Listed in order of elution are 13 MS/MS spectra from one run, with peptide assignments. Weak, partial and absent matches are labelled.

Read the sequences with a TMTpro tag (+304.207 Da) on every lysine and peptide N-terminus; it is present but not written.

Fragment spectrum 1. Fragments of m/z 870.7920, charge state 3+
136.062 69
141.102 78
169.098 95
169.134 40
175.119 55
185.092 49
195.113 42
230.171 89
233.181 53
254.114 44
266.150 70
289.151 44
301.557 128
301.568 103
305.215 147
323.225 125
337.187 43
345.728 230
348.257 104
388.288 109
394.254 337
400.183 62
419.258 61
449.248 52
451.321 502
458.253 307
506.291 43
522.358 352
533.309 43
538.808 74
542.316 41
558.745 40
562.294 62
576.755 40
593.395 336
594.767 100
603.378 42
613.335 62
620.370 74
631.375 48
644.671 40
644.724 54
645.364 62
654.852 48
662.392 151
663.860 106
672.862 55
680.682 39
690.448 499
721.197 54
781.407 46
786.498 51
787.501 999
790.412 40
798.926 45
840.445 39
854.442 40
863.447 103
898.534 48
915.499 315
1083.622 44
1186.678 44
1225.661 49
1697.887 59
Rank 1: NSRPSS(ph)PVNTPSSQPPAAK, probability 85% / NSRPS(ph)SPVNTPSSQPPAAK, probability 10%
The doubt is over which residue is modified.
Bonds covered: 9 of 18
Protein: Protein enabled homolog (Enah, Q03173)
Position in protein: 350-368
Species: Mus musculus
Fragment matches, taking the likeliest candidate: 451.321: y1, 522.358: y2, 593.395: y3, 690.448: y4, 345.728: y4^2, 787.501: y5, 394.254: y5^2, 1186.678: y9, 419.258: b1, 506.291: b2, 662.392: b3, 898.534: y6-17, 645.364: b3-17, 915.499: b6-98, 458.253: b6-98^2, 1225.661: b9-98, 613.335: b9-98^2, 663.860: b10-98^2, 863.447: b14-98^2, 141.102: int. PA-28, 169.098: int. PA, 185.092: int. PS, 195.113: int. PP, 266.150: int. PPA, 337.187: int. PPAA, 400.183: int. NTPS, 305.215: whole tag

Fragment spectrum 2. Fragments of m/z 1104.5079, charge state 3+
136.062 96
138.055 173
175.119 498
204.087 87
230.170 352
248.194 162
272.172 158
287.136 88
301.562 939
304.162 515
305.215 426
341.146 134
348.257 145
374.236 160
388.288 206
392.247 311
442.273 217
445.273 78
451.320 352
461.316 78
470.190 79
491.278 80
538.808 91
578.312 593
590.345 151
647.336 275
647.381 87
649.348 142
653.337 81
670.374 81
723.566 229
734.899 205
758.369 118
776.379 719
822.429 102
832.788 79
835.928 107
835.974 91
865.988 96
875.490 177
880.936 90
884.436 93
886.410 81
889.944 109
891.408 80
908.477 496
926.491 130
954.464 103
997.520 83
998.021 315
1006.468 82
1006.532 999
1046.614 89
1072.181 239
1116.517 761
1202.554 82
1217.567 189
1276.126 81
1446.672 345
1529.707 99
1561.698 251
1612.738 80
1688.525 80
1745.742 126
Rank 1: SADAGSQKDS(ph)DDSAATPQDETIEER, probability 95%
Bonds covered: 13 of 24
Protein: Triple functional domain protein (Trio, Q0KL02)
Position in protein: 1809-1833
Species: Mus musculus
Fragment matches: 175.119: y1, 304.162: y2, 647.336: y5, 776.379: y6, 891.408: y7, 1116.517: y9, 1217.567: y10, 1446.672: y13, 1561.698: y14, 392.247: b1, 578.312: b3, 649.348: b4, 734.899: b9^2, 287.136: y2-17, 758.369: y6-18, 1745.742: y16-98, 445.273: b2-18, 884.436: b12-98^2, 1202.554: b18-17^2, 341.146: int. PQD, 470.190: int. PQDE, 305.215: whole tag

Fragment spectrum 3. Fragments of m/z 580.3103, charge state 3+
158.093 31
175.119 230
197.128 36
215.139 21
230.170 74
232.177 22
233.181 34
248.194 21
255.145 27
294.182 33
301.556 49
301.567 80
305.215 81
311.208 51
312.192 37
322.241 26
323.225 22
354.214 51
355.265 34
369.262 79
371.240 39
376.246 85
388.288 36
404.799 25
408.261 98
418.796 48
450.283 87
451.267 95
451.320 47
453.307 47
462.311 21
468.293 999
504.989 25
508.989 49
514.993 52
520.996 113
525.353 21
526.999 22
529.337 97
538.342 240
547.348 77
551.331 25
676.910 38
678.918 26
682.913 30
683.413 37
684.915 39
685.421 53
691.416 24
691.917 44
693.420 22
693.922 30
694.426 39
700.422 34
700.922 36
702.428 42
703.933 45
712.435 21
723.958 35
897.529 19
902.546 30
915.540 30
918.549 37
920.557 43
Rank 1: KVS(ph)ST(ph)PPVR, probability 55% / KVSS(ph)T(ph)PPVR, probability 35% / KVS(ph)S(ph)TPPVR, probability 10%
The doubt is over which residue is modified.
Protein: Pecanex-like protein 3 (Pcnx3, Q8VI59)
Position in protein: 125-133
Species: Mus musculus
Fragment matches, taking the likeliest candidate: 175.119: y1, 371.240: y3, 468.293: y4, 369.262: b1^2, 418.796: b2^2, 158.093: y1-17, 354.214: y3-17, 450.283: y4-18, 451.267: y4-17, 551.331: y5-98, 453.307: b3-98^2, 294.182: int. PPV, 305.215: whole tag

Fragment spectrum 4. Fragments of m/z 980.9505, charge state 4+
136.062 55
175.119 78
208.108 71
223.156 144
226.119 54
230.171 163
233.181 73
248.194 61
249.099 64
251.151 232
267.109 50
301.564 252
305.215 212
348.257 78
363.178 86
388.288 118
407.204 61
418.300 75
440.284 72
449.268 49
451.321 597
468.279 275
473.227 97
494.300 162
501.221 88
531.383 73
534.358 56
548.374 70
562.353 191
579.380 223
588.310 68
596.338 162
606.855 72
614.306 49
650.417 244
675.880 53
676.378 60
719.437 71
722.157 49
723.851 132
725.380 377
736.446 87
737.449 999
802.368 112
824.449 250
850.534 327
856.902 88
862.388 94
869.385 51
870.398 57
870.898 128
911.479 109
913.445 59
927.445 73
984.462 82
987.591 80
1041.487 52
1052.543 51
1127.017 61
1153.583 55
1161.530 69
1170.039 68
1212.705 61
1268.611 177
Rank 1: YQEVSQNDS(ph)HEHLNNTSSSS(ph)PQHLSAQK, probability 50% / YQEVSQNDS(ph)HEHLNNTS(ph)SSSPQHLSAQK, probability 15% / YQEVSQNDS(ph)HEHLNNTSS(ph)SSPQHLSAQK, probability 15% / YQEVSQNDS(ph)HEHLNNTSSS(ph)SPQHLSAQK, probability 10%
The doubt is over which residue is modified.
Protein: Potassium voltage-gated channel subfamily B member 2 (Kcnb2, A6H8H5)
Position in protein: 512-539
Species: Mus musculus
Fragment matches, taking the likeliest candidate: 451.321: y1, 579.380: y2, 650.417: y3, 737.449: y4, 850.534: y5, 987.591: y6, 494.300: y6^2, 1212.705: y8, 606.855: y8^2, 468.279: b1, 596.338: b2, 725.380: b3, 824.449: b4, 911.479: b5, 1153.583: b7, 1268.611: b8, 562.353: y2-17, 719.437: y4-18, 802.368: b11-98^2, 870.898: b12-98^2, 927.445: b13-98^2, 984.462: b14-98^2, 1041.487: b15-98^2, 440.284: a1, 223.156: int. HL-28, 226.119: int. PQ, 249.099: int. HE-18, 251.151: int. HL, 267.109: int. HE, 363.178: int. PQH, 305.215: whole tag

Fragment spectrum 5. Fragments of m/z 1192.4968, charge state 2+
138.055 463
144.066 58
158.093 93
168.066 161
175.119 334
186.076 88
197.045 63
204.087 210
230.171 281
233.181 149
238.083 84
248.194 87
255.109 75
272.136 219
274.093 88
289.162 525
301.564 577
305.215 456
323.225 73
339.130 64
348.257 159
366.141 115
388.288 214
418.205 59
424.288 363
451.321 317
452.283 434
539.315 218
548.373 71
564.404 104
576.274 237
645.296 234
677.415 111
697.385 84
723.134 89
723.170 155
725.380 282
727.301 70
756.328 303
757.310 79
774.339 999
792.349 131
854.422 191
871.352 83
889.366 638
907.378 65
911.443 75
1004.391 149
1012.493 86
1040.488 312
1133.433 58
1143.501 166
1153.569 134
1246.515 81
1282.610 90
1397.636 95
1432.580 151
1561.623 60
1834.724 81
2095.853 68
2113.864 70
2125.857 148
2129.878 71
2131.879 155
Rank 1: FSGEEGEIEDDES(ph)GTENR, probability 98%
Bonds covered: 13 of 17
Protein: Thyroid hormone receptor-associated protein 3 (Thrap3, Q569Z6)
Position in protein: 923-940
Species: Mus musculus
Fragment matches: 175.119: y1, 289.162: y2, 418.205: y3, 576.274: y5, 452.283: b1, 539.315: b2, 725.380: b4, 854.422: b5, 911.443: b6, 1040.488: b7, 1153.569: b8, 1282.610: b9, 1397.636: b10, 158.093: y1-17, 272.136: y2-17, 645.296: y6-98, 774.339: y7-98, 889.366: y8-98, 1004.391: y9-98, 1133.433: y10-98, 1246.515: y11-98, 1432.580: y13-98, 1561.623: y14-98, 1834.724: y17-98, 424.288: a1, 697.385: a4, 1012.493: a7, 1143.501: parent-98^2, 305.215: whole tag

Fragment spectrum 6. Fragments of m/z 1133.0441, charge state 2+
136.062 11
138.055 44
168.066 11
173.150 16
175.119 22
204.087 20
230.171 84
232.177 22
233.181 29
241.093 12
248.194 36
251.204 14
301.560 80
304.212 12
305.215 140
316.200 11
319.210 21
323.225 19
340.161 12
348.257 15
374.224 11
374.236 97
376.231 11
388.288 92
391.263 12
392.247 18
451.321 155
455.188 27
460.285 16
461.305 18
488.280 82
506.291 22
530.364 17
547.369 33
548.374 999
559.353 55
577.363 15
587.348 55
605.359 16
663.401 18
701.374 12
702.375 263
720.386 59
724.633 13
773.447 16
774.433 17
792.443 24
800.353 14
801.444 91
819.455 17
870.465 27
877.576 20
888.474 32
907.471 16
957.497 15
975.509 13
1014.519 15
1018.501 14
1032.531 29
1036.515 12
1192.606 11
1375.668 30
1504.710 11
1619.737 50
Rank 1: SNVDVS(ph)SGVEDEDPK, probability 65% / SNVDVSS(ph)GVEDEDPK, probability 25% / S(ph)NVDVSSGVEDEDPK, probability 10%
The doubt is over which residue is modified.
Protein: Membrane-associated phosphatidylinositol transfer protein 3 (Pitpnm3, Q3UHE1)
Position in protein: 321-335
Species: Mus musculus
Fragment matches, taking the likeliest candidate: 451.321: y1, 548.374: y2, 663.401: y3, 792.443: y4, 907.471: y5, 1036.515: y6, 1192.606: y8, 392.247: b1, 506.291: b2, 605.359: b3, 720.386: b4, 819.455: b5, 530.364: y2-18, 774.433: y4-18, 1018.501: y6-18, 488.280: b2-18, 587.348: b3-18, 702.375: b4-18, 801.444: b5-18, 888.474: b6-98, 975.509: b7-98, 1032.531: b8-98, 1375.668: b11-98, 1504.710: b12-98, 1619.737: b13-98, 577.363: a3, 305.215: whole tag

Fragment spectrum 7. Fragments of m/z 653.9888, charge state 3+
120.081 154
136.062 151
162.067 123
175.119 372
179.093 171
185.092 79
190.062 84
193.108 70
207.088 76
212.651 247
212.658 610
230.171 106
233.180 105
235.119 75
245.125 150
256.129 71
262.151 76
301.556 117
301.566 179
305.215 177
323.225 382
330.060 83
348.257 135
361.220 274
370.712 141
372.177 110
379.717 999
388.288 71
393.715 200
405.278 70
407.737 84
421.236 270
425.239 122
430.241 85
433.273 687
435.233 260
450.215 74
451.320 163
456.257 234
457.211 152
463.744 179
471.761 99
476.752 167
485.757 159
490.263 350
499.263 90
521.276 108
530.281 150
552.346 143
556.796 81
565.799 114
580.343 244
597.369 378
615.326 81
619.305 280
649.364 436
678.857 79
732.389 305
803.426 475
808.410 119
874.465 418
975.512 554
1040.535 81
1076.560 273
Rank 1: QFS(ph)HTTAALEEVSR, probability 99%
Bonds covered: 12 of 13
Protein: Reticulon-3 (Rtn3, Q9ES97)
Position in protein: 301-314
Species: Mus musculus
Fragment matches: 175.119: y1, 262.151: y2, 361.220: y3, 490.263: y4, 619.305: y5, 732.389: y6, 803.426: y7, 874.465: y8, 975.512: y9, 1076.560: y10, 433.273: b1, 580.343: b2, 245.125: y2-17, 649.364: b3-98, 393.715: b4-98^2, 530.281: b7-98^2, 565.799: b8-98^2, 405.278: a1, 552.346: a2, 372.177: int. LEE, 120.081: Imm-F, 305.215: whole tag

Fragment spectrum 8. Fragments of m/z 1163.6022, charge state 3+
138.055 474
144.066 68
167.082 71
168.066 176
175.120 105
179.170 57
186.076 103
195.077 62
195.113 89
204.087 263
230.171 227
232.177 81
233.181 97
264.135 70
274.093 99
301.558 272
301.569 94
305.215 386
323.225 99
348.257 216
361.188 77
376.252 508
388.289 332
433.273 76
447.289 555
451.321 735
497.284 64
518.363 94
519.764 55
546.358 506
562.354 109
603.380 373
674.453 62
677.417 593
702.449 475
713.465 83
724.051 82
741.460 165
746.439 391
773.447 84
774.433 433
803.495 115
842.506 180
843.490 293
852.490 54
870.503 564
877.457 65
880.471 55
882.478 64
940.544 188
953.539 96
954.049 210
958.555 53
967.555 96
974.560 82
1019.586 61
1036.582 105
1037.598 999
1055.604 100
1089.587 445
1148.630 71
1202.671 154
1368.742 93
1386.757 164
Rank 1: AAVGVTGNDITT(ph)PPNKEPPPS(ph)PEK, probability 85% / AAVGVTGNDIT(ph)TPPNKEPPPS(ph)PEK, probability 10%
The doubt is over which residue is modified.
Bonds covered: 12 of 23
Protein: Microtubule-associated protein 4 (Map4, P27546)
Position in protein: 647-670
Species: Mus musculus
Fragment matches, taking the likeliest candidate: 451.321: y1, 677.417: y3, 519.764: y6^2, 376.252: b1, 447.289: b2, 546.358: b3, 603.380: b4, 702.449: b5, 803.495: b6, 974.560: b8, 1089.587: b9, 1202.671: b10, 562.354: y2-18, 746.439: y4-98, 843.490: y5-98, 940.544: y6-98, 1037.598: y7-98, 954.049: y12-98^2, 842.506: b7-18, 1386.757: b12-98, 348.257: a1, 518.363: a3, 674.453: a5, 195.113: int. PP, 741.460: int. PPNK, 773.447: int. PNKE, 870.503: int. PPNKE, 967.555: int. PPNKEP, 305.215: whole tag

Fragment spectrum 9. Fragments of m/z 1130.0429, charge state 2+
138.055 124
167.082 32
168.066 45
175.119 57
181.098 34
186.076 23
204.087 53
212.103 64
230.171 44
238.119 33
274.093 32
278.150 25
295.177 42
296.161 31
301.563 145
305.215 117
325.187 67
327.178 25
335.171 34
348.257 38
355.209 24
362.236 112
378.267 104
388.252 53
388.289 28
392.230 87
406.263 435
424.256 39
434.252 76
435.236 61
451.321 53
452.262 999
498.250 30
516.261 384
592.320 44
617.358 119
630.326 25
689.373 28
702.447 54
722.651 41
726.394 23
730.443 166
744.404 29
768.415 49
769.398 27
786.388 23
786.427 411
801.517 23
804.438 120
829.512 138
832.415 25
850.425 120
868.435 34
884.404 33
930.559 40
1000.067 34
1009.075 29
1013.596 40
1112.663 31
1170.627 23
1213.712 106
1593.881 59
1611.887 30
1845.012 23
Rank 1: TPNIVTTVT(ph)PPGT(ph)PPM(ox)R, probability 60% / TPNIVTT(ph)VTPPGT(ph)PPM(ox)R, probability 30%
The doubt is over which residue is modified.
Protein: Kinase suppressor of Ras 2 (Ksr2, Q3UVC0)
Position in protein: 265-281
Species: Mus musculus
Fragment matches, taking the likeliest candidate: 175.119: y1, 516.261: y4, 406.263: b1, 617.358: b3, 730.443: b4, 829.512: b5, 930.559: b6, 355.209: y3-64, 452.262: y4-64, 498.250: y4-18, 850.425: y8-98, 884.404: y8-64, 1013.596: b7-18, 1112.663: b8-18, 1213.712: b9-98, 378.267: a1, 702.447: a4, 801.517: a5, 325.187: int. PNI, 424.256: int. PNIV, 305.215: whole tag

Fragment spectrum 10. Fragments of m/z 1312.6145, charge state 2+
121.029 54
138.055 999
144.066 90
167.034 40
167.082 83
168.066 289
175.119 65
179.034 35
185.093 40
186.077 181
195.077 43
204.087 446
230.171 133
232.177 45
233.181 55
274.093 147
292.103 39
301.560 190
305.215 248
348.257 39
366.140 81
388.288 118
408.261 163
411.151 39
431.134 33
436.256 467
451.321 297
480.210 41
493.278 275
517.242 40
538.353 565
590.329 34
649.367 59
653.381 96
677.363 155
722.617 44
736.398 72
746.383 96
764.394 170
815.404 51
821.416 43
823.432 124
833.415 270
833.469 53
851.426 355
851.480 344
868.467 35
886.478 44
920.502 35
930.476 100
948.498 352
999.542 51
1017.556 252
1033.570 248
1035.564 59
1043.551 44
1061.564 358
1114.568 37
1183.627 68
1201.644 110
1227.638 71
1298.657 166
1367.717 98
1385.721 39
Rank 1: MGPSSSPIPS(ph)PS(ph)PSPTDSK, probability 55% / MGPSSSPIPS(ph)PSPS(ph)PTDSK, probability 45%
The doubt is over which residue is modified.
Protein: Protein kinase C gamma type (Prkcg, P63318)
Position in protein: 317-335
Species: Mus musculus
Fragment matches, taking the likeliest candidate: 451.321: y1, 538.353: y2, 653.381: y3, 851.480: y5, 1035.564: y7, 436.256: b1, 493.278: b2, 590.329: b3, 677.363: b4, 764.394: b5, 851.426: b6, 1061.564: b8, 833.469: y5-18, 920.502: y6-18, 1017.556: y7-18, 1201.644: y9-98, 746.383: b5-18, 833.415: b6-18, 930.476: b7-18, 1043.551: b8-18, 1227.638: b10-98, 408.261: a1, 649.367: a4, 736.398: a5, 823.432: a6, 1033.570: a8, 167.082: int. PS-18, 185.093: int. PS, 305.215: whole tag

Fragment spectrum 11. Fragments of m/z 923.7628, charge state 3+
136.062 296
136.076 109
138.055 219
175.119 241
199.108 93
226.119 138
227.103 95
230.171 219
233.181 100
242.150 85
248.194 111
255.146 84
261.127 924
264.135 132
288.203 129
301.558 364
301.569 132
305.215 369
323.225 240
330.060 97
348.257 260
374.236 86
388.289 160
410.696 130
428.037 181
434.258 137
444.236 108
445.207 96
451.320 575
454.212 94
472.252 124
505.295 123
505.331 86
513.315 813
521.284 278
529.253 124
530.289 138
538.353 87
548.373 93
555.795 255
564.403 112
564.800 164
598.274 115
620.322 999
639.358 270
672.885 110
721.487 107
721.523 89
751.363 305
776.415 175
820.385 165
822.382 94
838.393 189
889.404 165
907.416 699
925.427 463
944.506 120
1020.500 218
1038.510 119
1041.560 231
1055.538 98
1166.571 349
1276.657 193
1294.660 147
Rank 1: EADMSSIQIPS(ph)SPPAHGS(ph)PQLR, probability 65% / EADMSSIQIPSS(ph)PPAHGS(ph)PQLR, probability 30%
The doubt is over which residue is modified.
Protein: Serine/threonine-protein phosphatase 6 regulatory subunit 1 (Ppp6r1, Q7TSI3)
Position in protein: 728-749
Species: Mus musculus
Fragment matches, taking the likeliest candidate: 175.119: y1, 288.203: y2, 513.315: y4, 434.258: b1, 505.295: b2, 620.322: b3, 751.363: b4, 838.393: b5, 925.427: b6, 1038.510: b7, 1166.571: b8, 639.358: y6-98, 776.415: y7-98, 944.506: y9-98, 1041.560: y10-98, 521.284: y10-98^2, 564.800: y11-98^2, 820.385: b5-18, 907.416: b6-18, 1020.500: b7-18, 226.119: int. PQ, 242.150: int. IQ, 305.215: whole tag

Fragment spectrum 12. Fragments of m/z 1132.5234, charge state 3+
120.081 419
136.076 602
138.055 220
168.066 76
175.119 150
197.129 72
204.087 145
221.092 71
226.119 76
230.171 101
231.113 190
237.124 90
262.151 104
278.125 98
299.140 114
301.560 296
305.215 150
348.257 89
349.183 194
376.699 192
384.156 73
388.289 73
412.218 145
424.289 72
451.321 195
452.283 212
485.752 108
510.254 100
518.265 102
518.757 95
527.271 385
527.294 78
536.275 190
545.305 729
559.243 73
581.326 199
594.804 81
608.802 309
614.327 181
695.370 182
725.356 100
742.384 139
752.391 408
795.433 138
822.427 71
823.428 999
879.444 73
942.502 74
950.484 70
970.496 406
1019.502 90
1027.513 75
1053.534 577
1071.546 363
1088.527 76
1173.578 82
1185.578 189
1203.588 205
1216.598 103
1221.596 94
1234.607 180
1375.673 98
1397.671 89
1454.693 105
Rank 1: FENGAFTYYGVSALT(ph)APSSAHQS(ph)PVSSR, probability 35% / FENGAFTYYGVS(ph)ALTAPSSAHQS(ph)PVSSR, probability 30% / FENGAFTYYGVSALTAPSS(ph)AHQS(ph)PVSSR, probability 25% / anything else, probability 10%
The doubt is over which residue is modified.
Protein: Metal transporter CNNM3 (Cnnm3, Q32NY4)
Position in protein: 583-610
Species: Mus musculus
Fragment matches, taking the likeliest candidate: 175.119: y1, 262.151: y2, 349.183: y3, 545.305: y5, 452.283: b1, 581.326: b2, 695.370: b3, 752.391: b4, 823.428: b5, 970.496: b6, 1071.546: b7, 1234.607: b8, 1397.671: b9, 1454.693: b10, 527.294: y5-18, 614.327: y6-98, 742.384: y7-98, 879.444: y8-98, 950.484: y9-98, 559.243: y10-18^2, 1221.596: y12-98, 1053.534: b7-18, 1216.598: b8-18, 424.289: a1, 795.433: a5, 942.502: a6, 197.129: int. PV, 221.092: int. YG, 384.156: int. YYG, 120.081: Imm-F, 136.076: Imm-Y, 305.215: whole tag

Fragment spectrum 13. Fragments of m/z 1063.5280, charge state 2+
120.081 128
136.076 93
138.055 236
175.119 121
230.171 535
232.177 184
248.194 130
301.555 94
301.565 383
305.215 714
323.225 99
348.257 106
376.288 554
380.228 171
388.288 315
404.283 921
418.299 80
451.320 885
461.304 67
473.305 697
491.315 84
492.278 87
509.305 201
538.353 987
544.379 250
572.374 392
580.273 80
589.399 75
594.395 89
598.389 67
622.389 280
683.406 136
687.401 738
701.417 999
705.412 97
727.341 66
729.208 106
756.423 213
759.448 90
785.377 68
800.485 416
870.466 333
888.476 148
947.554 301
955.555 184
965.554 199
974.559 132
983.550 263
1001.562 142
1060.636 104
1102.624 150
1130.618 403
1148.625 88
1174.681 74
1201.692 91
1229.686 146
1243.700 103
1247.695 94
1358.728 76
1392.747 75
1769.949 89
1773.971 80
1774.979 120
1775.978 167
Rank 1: VS(ph)VDS(ph)NLFVYSK, probability 99%
Bonds covered: 9 of 11
Protein: DmX-like protein 2 (Dmxl2, Q8BPN8)
Position in protein: 1140-1151
Species: Mus musculus
Fragment matches: 451.320: y1, 538.353: y2, 701.417: y3, 800.485: y4, 947.554: y5, 1060.636: y6, 1174.681: y7, 404.283: b1, 785.377: b4, 683.406: y3-18, 1243.700: y8-98, 1358.728: y9-98, 473.305: b2-98, 572.374: b3-98, 687.401: b4-98, 376.288: a1, 120.081: Imm-F, 136.076: Imm-Y, 305.215: whole tag

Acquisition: The sample originates from Mus musculus. The sample: material: brain. Proteins were cut into peptides with trypsin. Instrument: Q Exactive HF; fragmentation: HCD.